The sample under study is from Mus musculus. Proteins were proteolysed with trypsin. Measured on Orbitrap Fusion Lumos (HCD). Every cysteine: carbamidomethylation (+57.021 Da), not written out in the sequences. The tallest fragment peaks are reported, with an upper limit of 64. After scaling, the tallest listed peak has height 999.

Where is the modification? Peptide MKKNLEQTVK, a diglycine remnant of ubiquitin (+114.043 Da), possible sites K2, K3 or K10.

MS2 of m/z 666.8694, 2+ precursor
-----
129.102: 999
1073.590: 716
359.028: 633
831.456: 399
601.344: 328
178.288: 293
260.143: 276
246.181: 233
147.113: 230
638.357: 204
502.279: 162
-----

The modification lies on K3, hence MKK[+114.0429]NLEQTVK. K3, not K2, is consistent with b2 at 260.143 and y8 at 1073.590. On the basis of y1 at 147.113 and y2 at 246.181, the site that fits is K3, not K10.

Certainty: 0.99
Labelled peaks: y1-H2O 129.102 | y1 147.113 | y2 246.181 | b2 260.143 | b3 502.279 | y9²⁺ 601.344 | y7 831.456 | y8 1073.590